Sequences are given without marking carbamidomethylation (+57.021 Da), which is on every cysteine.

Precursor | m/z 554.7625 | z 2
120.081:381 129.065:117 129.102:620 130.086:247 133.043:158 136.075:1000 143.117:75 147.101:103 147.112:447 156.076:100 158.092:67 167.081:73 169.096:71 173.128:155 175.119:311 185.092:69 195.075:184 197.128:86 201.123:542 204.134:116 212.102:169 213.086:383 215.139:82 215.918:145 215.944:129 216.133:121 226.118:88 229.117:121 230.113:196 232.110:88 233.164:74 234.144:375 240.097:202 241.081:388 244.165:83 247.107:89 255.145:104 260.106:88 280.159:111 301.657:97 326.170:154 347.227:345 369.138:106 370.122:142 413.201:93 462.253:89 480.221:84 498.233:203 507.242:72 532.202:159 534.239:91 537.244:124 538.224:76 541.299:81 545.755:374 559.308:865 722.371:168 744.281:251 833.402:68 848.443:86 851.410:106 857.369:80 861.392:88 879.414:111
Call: QEEYPDLSK
Confidence: 99%
Alternatives: none in contention
Mods: none
Calculated mass: 1107.5084 Da
Precursor mass error: +1.8 ppm
Intensity explained: 67%
Backbone bonds with an ion: 7 of 8
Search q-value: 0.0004
Protein's organism: Mus musculus
Precursor neutral mass: 1107.510 Da
Termini: one end was not made by the enzyme
Fragment ions: imm(Y) (136.075) | y5 (559.308) | y1-18 (129.102) | internal-LS (201.123) | y1 (147.112) | b2-17 (241.081) | internal-PD (213.086) | y2 (234.144) | prec-18(2+) (545.755) | y3 (347.227) | b6-18 (744.281) | y1-17 (130.086) | b2-18 (240.097) | a2 (230.113) | y6 (722.371) | b4-18 (532.202) | internal-LS-28 (173.128) | internal-PDL (326.170) | b3-17 (370.122) | internal-DL (229.117) | y2-18 (216.133) | y5(2+) (280.159) | b3-18 (369.138) | y7 (851.410) | internal-PDLS (413.201) | y4 (462.253) | y5-18 (541.299) | b7-18 (857.369) | internal-PD-28 (185.092) | y7-18 (833.402)

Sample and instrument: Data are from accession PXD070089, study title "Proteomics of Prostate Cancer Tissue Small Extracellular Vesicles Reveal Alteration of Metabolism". Organism: Mus musculus. Experimental condition: material: prostate tissue small extracellular vesicles; extract: ultracentrifugation with iodixanol density cushion. Digestion of the proteins employed trypsin. Instrument: Q Exactive HF; fragmentation: HCD.